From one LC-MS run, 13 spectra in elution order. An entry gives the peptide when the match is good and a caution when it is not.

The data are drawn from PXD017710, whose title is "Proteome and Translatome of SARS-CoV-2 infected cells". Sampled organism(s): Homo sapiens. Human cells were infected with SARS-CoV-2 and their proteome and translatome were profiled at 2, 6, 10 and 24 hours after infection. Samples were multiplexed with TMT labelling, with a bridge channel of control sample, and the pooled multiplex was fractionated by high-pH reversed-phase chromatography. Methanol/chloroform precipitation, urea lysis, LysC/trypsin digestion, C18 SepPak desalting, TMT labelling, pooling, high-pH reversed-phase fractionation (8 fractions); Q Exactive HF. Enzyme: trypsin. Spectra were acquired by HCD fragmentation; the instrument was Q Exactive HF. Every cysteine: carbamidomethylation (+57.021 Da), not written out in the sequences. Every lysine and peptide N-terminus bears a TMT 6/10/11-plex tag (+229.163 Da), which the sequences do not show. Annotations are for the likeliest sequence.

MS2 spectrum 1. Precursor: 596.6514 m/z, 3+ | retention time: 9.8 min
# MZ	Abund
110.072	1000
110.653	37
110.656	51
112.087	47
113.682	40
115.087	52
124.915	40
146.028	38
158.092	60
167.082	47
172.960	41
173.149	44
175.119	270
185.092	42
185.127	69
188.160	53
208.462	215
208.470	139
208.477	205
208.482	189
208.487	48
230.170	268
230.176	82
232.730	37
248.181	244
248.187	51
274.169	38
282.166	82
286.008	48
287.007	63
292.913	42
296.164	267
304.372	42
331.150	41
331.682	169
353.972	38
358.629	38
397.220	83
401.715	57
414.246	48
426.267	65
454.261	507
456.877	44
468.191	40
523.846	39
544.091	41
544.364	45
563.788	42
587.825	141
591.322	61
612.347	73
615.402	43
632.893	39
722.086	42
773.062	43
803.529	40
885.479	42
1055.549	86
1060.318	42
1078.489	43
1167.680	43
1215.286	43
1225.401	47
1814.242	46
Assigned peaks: 175.119 (y1), 414.246 (y4), 612.347 (y6), 885.479 (y9), 1055.549 (y11), 454.261 (b2), 591.322 (b3), 296.164 (b3 2+), 331.682 (b4 2+), 401.715 (b6 2+), 158.092 (y1-NH3), 397.220 (y4-NH3), 426.267 (a2), 110.072 (imm H), 112.087 (imm R-NH3), 230.170 (cleaved tag)
First choice: SHHAAS[Dehydrated]TTTAPTPAAR - fairly confident; alternatively SHHAAST[Dehydrated]TTAPTPAAR - doubtful
Cleavages seen: 9 of 15
Protein: E3 ubiquitin-protein ligase HUWE1 (HUWE1, Q7Z6Z7)
Neutral mass: 1786.932 Da
Order taken from the database: S1-H2, T8-A10, P11-T12, P13-A15

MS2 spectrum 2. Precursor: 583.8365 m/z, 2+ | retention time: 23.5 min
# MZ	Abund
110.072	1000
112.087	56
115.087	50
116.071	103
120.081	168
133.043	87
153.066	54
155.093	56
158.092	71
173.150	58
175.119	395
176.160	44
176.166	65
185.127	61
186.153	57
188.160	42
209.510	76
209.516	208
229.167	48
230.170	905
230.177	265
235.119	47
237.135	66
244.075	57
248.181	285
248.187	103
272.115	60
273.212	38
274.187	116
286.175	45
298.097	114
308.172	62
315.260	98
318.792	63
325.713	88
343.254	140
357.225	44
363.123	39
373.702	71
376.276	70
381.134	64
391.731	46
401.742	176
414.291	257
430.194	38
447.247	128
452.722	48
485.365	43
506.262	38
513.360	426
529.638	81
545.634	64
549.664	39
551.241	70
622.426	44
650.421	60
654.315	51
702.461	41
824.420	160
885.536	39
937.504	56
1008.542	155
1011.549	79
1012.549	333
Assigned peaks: 175.119 (y1), 274.187 (y2), 357.225 (y3), 654.315 (y5), 824.420 (y7), 343.254 (b1), 414.291 (b2), 513.360 (b3), 650.421 (b4), 325.713 (b4 2+), 447.247 (b6 2+), 158.092 (y1-NH3), 315.260 (a1), 485.365 (a3), 622.426 (a4), 308.172 (int AVH), 363.123 (int HCT[Dehydrated]-H2O), 381.134 (int HCT[Dehydrated]), 110.072 (imm H), 112.087 (imm R-NH3), 133.043 (imm C(cam)), 230.170 (cleaved tag)
First choice: IAVHCT[Dehydrated]VR - fairly confident
Cleavages seen: 7 of 7
Protein: Large ribosomal subunit protein uL5 (RPL11, P62913)
Neutral mass: 1165.658 Da
Order taken from the database: none

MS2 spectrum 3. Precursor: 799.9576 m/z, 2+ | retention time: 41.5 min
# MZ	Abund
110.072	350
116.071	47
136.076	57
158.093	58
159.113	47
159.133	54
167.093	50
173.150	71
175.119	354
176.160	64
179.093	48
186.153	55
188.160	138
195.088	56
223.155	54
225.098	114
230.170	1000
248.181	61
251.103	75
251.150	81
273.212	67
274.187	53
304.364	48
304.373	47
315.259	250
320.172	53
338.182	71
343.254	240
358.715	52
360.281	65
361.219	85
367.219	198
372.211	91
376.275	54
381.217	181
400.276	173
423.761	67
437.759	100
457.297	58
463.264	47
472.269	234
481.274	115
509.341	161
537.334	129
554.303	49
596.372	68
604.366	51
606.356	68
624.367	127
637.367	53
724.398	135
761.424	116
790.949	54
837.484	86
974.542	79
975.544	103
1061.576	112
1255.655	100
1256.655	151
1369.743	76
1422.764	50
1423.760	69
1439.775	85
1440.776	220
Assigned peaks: 175.119 (y1), 274.187 (y2), 361.219 (y3), 637.367 (y5), 724.398 (y6), 837.484 (y7), 974.542 (y8), 1061.576 (y9), 1255.655 (y11), 343.254 (b1), 400.276 (b2), 537.334 (b3), 624.367 (b4), 761.424 (b5), 437.759 (b6 2+), 481.274 (b7 2+), 158.093 (y1-NH3), 606.356 (b4-H2O), 472.269 (b7-H2O 2+), 315.259 (a1), 509.341 (a3), 596.372 (a4), 790.949 (precursor-NH3 2+), 167.093 (int GH-CO), 195.088 (int GH), 223.155 (int HL-CO), 225.098 (int HS), 251.103 (int SY), 251.150 (int HL), 320.172 (int SHL-H2O), 338.182 (int SHL), 110.072 (imm H), 136.076 (imm Y), 230.170 (cleaved tag), 975.544 (y8 13C), 1256.655 (y11 13C)
First choice: LGHSHLSYLSVR via the M+1 peak - confident
Cleavages seen: 10 of 11
Protein: Galectin-2 (LGALS2, P05162)
Neutral mass: 1597.901 Da (M+1 peak)
Order taken from the database: Y8-L9

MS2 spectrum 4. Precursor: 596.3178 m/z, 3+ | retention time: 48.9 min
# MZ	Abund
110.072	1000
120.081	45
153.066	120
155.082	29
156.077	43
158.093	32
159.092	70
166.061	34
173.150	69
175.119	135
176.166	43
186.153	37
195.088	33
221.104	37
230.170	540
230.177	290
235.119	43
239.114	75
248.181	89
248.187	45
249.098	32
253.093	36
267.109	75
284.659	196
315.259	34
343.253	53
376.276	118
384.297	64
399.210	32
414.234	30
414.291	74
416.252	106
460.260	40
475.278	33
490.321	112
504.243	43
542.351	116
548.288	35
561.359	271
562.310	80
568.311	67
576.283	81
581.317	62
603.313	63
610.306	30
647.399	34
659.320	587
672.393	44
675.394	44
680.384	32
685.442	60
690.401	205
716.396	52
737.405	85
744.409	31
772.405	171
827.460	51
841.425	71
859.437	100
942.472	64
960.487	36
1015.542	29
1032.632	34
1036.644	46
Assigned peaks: 376.276 (y1), 490.321 (y2), 561.359 (y3), 690.401 (y4), 827.460 (y5), 414.234 (y5 2+), 1015.542 (y7), 416.252 (b1), 576.283 (b2), 659.320 (b3), 772.405 (b4), 859.437 (b5), 960.487 (b6), 672.393 (y4-H2O), 841.425 (b5-H2O), 942.472 (b6-H2O), 548.288 (a2), 744.409 (a4), 221.104 (int TH-H2O), 239.114 (int TH), 249.098 (int HE-H2O), 267.109 (int HE), 110.072 (imm H), 159.092 (imm W), 230.170 (cleaved tag)
First choice: WCT[Dehydrated]ISTHEANK - fairly confident
Cleavages seen: 10 of 10
Protein: Serotransferrin (TF, Q29443)
Neutral mass: 1785.932 Da
Order taken from the database: none

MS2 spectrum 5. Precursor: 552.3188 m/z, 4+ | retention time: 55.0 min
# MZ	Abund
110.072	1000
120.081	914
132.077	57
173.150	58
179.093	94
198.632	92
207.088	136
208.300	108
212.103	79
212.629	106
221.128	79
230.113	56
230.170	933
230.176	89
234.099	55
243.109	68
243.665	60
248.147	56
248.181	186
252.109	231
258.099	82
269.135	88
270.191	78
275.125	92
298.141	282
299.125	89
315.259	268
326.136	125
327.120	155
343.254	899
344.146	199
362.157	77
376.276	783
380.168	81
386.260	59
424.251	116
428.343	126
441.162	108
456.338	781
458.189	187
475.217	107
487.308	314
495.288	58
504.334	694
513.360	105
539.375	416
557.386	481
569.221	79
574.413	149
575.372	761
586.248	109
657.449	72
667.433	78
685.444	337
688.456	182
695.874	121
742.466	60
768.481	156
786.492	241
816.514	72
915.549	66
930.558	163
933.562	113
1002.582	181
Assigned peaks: no ion series assigned
First choice: unknown
Neutral mass: 2205.246 Da

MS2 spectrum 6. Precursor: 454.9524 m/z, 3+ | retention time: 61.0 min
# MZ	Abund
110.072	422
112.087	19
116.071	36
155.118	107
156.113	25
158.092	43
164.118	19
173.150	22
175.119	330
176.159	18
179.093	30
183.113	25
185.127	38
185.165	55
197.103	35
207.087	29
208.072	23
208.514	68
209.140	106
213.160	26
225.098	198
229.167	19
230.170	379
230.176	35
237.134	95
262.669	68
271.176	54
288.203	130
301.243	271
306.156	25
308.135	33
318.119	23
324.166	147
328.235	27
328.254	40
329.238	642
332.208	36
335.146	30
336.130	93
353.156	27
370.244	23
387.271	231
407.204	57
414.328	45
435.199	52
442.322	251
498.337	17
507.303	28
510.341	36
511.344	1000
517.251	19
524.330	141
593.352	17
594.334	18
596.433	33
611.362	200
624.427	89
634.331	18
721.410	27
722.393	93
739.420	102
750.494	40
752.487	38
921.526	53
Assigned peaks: 175.119 (y1), 288.203 (y2), 387.271 (y3), 524.330 (y4), 262.669 (y4 2+), 611.362 (y5), 739.420 (y6), 921.526 (y8), 329.238 (b1), 442.322 (b2), 511.344 (b3), 624.427 (b4), 752.487 (b5), 158.092 (y1-NH3), 271.176 (y2-NH3), 370.244 (y3-NH3), 507.303 (y4-NH3), 593.352 (y5-H2O), 594.334 (y5-NH3), 721.410 (y6-H2O), 722.393 (y6-NH3), 301.243 (a1), 414.328 (a2), 596.433 (a4), 155.118 (int LS[Dehydrated]-CO), 183.113 (int LS[Dehydrated]), 185.165 (int VI-CO), 197.103 (int SH-CO), 207.087 (int SH-H2O), 209.140 (int HV-CO), 213.160 (int VI), 225.098 (int SH), 237.134 (int HV), 306.156 (int SHV-H2O), 324.166 (int SHV), 335.146 (int QSH-H2O), 353.156 (int QSH), 110.072 (imm H), 112.087 (imm R-NH3), 230.170 (cleaved tag)
First choice: VLS[Dehydrated]IQSHVIR - fairly confident
Cleavages seen: 9 of 9
Protein: Pyridoxal kinase (PDXK, O00764)
Neutral mass: 1361.835 Da
Order taken from the database: none

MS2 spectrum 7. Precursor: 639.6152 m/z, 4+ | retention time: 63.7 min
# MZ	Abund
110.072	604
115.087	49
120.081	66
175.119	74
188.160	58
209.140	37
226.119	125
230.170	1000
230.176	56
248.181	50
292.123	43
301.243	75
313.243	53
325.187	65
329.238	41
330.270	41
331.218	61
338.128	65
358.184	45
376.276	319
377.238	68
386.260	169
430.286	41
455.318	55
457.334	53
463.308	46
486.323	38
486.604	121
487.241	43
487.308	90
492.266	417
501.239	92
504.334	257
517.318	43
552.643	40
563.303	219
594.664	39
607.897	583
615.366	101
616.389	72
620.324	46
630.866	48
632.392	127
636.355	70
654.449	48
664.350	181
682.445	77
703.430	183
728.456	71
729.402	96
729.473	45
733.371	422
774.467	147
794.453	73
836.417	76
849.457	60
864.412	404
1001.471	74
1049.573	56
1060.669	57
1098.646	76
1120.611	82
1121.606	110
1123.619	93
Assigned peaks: 376.276 (y1), 504.334 (y2), 632.392 (y3), 703.430 (y4), 774.467 (y5), 1098.646 (y8), 728.456 (y9 2+), 377.238 (b1), 492.266 (b2), 563.303 (b3), 664.350 (b4), 733.371 (b5), 864.412 (b6), 1001.471 (b7), 501.239 (b7 2+), 729.402 (b9 2+), 486.604 (b9 3+), 594.664 (b12 3+), 486.323 (y2-H2O), 487.308 (y2-NH3), 615.366 (y3-NH3), 636.355 (a4), 836.417 (a6), 226.119 (int PQ), 325.187 (int PQV), 338.128 (int S[Dehydrated]MH), 455.318 (int KP), 457.334 (int VK), 682.445 (int VKPQ), 110.072 (imm H), 120.081 (imm F), 230.170 (cleaved tag)
First choice: FDATS[Dehydrated]MHVKPQVAAQQK - fairly confident
Cleavages seen: 14 of 16
Protein: Villin-1 (VIL1, P09327)
Neutral mass: 2554.432 Da
Order taken from the database: P10-V12

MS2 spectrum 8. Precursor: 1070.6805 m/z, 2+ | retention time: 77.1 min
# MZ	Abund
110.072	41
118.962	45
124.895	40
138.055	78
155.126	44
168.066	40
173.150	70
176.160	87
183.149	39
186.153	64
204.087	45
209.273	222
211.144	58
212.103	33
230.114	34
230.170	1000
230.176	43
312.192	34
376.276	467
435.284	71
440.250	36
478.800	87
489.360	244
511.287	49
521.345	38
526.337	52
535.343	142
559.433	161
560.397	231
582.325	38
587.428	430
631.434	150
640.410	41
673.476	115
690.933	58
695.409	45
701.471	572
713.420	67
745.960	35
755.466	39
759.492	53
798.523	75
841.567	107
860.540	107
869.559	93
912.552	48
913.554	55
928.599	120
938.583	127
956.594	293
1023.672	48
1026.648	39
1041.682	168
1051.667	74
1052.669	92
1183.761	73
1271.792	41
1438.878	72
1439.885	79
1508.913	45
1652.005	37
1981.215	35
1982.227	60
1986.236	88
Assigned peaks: 376.276 (y1), 489.360 (y2), 560.397 (y3), 631.434 (y4), 759.492 (y5), 860.540 (y6), 1183.761 (y9), 1438.878 (y12), 587.428 (b1), 701.471 (b2), 798.523 (b3), 869.559 (b4), 956.594 (b5), 640.410 (b8 2+), 690.933 (b9 2+), 1508.913 (b10), 478.800 (y7-NH3 2+), 938.583 (b5-H2O), 1051.667 (b6-H2O), 745.960 (b10-H2O 2+), 559.433 (a1), 673.476 (a2), 841.567 (a4), 928.599 (a5), 183.149 (int LP-CO), 211.144 (int LP), 212.103 (int NP), 230.114 (int TQ), 312.192 (int PLT), 440.250 (int PLTQ), 511.287 (int PLTQA), 582.325 (int PLTQAA), 230.170 (cleaved tag), 1052.669 (b6-H2O 13C), 1439.885 (y12 13C)
First choice: KNPASLPLTQAALK via the M+1 peak - confident
Cleavages seen: 11 of 13
Protein: Treacle protein (TCOF1, Q13428)
Neutral mass: 2139.346 Da (M+1 peak)
Order taken from the database: L6-L8

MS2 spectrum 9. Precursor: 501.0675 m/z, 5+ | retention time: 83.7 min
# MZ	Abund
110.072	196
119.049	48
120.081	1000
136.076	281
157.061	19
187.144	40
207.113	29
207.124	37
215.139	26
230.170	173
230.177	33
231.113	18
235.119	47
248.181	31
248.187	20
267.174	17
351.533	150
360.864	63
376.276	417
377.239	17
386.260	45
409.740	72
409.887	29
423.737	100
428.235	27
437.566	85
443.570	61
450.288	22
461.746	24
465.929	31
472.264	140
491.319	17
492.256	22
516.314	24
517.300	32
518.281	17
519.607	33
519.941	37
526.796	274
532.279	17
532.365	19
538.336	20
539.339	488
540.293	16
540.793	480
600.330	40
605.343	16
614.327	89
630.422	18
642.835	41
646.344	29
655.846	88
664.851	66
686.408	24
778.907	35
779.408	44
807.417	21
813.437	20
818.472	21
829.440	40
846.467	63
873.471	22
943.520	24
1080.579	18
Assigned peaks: 376.276 (y1), 539.339 (y2), 686.408 (y3), 377.239 (b1), 267.174 (b2 2+), 846.467 (b5), 423.737 (b5 2+), 943.520 (b6), 472.264 (b6 2+), 1080.579 (b7), 540.793 (b7 2+), 360.864 (b7 3+), 614.327 (b8 2+), 409.887 (b8 3+), 664.851 (b9 2+), 443.570 (b9 3+), 778.907 (b11 2+), 519.607 (b11 3+), 807.417 (b12 2+), 516.314 (b2-NH3), 829.440 (b5-NH3), 532.279 (b7-NH3 2+), 655.846 (b9-H2O 2+), 818.472 (a5), 187.144 (int TL-CO), 207.124 (int PH-CO), 215.139 (int TL), 235.119 (int PH), 110.072 (imm H), 120.081 (imm F), 136.076 (imm Y), 230.170 (cleaved tag), 519.941 (b11 3+ 13C), 779.408 (b11 2+ 13C)
First choice: FRPSEPHFTLDGNSFYK via the M+1 peak - confident
Cleavages seen: 12 of 16
Protein: Dipeptidyl peptidase 4 (DPP4, P27487)
Neutral mass: 2500.301 Da (M+1 peak)
Order taken from the database: P3-E5, L10-D11, N13-S14

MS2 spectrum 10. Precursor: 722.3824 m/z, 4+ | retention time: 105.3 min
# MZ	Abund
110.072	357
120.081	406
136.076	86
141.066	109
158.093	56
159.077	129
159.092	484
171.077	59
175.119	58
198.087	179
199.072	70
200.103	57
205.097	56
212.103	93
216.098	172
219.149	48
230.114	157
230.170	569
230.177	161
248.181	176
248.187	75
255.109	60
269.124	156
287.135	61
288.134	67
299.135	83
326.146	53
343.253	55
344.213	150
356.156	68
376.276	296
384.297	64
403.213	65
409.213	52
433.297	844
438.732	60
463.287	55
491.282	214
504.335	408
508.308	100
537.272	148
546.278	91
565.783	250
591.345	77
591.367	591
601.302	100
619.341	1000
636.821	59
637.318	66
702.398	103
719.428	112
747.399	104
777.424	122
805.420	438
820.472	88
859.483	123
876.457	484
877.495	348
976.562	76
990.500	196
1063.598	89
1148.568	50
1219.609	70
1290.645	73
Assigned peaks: 376.276 (y1), 433.297 (y2), 504.335 (y3), 591.367 (y4), 719.428 (y5), 820.472 (y6), 877.495 (y7), 976.562 (y8), 1063.598 (y9), 344.213 (b1), 491.282 (b2), 619.341 (b3), 805.420 (b4), 876.457 (b5), 990.500 (b6), 1148.568 (b8), 1219.609 (b9), 1290.645 (b10), 702.398 (y5-NH3), 859.483 (y7-H2O), 463.287 (a2), 591.345 (a3), 777.424 (a4), 141.066 (int TG-H2O), 159.077 (int TG), 198.087 (int NT-H2O), 200.103 (int GAA), 205.097 (int FG), 212.103 (int TQ-H2O), 216.098 (int NT), 230.114 (int TQ), 269.124 (int ANT-H2O), 287.135 (int ANT), 120.081 (imm F), 159.092 (imm W), 230.170 (cleaved tag)
First choice: NFQWANTGAAVFGTQSVGTQSAGK via the M+1 peak - confident
Cleavages seen: 18 of 23
Protein: E3 SUMO-protein ligase RanBP2 (RANBP2, P49792)
Neutral mass: 2885.500 Da (M+1 peak)
Order taken from the database: T7-G8, V11-Q15

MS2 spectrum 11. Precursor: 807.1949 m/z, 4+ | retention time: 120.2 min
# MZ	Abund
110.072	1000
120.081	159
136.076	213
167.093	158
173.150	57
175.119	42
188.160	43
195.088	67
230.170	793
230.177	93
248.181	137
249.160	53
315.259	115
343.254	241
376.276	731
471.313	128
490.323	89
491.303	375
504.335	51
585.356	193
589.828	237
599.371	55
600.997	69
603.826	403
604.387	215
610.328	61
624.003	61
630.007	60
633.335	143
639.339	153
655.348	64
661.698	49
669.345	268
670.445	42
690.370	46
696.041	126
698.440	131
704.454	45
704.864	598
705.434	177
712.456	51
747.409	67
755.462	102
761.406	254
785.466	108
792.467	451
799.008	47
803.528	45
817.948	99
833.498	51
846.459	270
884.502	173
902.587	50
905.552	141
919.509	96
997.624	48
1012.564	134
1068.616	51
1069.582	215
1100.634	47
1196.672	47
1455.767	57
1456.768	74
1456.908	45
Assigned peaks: 376.276 (y1), 491.303 (y2), 604.387 (y3), 705.434 (y4), 792.467 (y5), 905.552 (y6), 1068.616 (y7), 1196.672 (y9), 343.254 (b1), 471.313 (b2), 585.356 (b3), 698.440 (b4), 755.462 (b5), 884.502 (b6), 1012.564 (b7), 1069.582 (b8), 603.826 (b9 2+), 669.345 (b10 2+), 704.864 (b11 2+), 761.406 (b12 2+), 817.948 (b13 2+), 846.459 (b14 2+), 610.328 (b15 3+), 639.339 (b16 3+), 696.041 (b18 3+), 315.259 (a1), 670.445 (a4), 167.093 (int GH-CO), 195.088 (int GH), 110.072 (imm H), 136.076 (imm Y), 230.170 (cleaved tag)
First choice: IQNIGEQGHMALLGHSLGAYISTLDK via the M+1 peak - confident
Cleavages seen: 25 of 25
Protein: Pyridoxal-dependent decarboxylase domain-containing protein 1 (PDXDC1, Q6P996)
Neutral mass: 3224.750 Da (M+1 peak)
Order taken from the database: none

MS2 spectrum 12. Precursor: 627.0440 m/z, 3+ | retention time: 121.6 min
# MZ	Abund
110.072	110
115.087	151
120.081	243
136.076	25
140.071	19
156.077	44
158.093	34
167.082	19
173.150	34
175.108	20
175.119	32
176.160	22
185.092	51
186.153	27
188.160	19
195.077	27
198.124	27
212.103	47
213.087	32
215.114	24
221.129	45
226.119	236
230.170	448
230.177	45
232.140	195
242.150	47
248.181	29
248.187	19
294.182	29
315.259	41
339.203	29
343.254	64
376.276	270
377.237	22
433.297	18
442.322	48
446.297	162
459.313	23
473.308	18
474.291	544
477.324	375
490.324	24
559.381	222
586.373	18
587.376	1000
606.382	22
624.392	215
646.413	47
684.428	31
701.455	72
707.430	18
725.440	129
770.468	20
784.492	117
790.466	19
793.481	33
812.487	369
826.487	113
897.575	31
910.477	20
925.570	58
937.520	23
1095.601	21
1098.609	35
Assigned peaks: 376.276 (y1), 477.324 (y2), 624.392 (y3), 725.440 (y4), 826.487 (y5), 474.291 (b2), 587.376 (b3), 684.428 (b4), 812.487 (b5), 925.570 (b6), 459.313 (y2-H2O), 606.382 (y3-H2O), 707.430 (y4-H2O), 937.520 (y6-NH3), 446.297 (a2), 559.381 (a3), 784.492 (a5), 897.575 (a6), 198.124 (int PQ-CO), 226.119 (int PQ), 242.150 (int QL), 339.203 (int LPQ), 120.081 (imm F), 230.170 (cleaved tag)
First choice: PFLPQLQTTFTK - confident
Cleavages seen: 10 of 11
Protein: Stalled ribosome sensor GCN1 (GCN1, Q92616)
Neutral mass: 1878.110 Da
Order taken from the database: P1-F2

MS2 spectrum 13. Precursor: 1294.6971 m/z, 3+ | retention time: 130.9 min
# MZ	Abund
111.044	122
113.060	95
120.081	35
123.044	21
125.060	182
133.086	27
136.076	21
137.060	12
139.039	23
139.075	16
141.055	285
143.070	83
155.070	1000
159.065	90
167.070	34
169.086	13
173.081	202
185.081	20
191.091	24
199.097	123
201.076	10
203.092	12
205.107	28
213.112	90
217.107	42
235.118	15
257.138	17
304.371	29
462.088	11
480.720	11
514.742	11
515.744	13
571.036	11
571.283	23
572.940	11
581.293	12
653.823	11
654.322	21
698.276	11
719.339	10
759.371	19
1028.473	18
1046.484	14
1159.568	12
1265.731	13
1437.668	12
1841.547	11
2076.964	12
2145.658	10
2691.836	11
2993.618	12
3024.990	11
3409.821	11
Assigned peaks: 759.371 (b5), 1046.484 (b8), 1159.568 (b9), 1437.668 (b11), 1028.473 (b8-H2O), 120.081 (imm F), 136.076 (imm Y)
First choice: EDGLDGETIFMYMFLAGLGLLVIVGLHQLLESR via the M+3 peak - tentative
Neutral mass: 3881.069 Da (M+3 peak)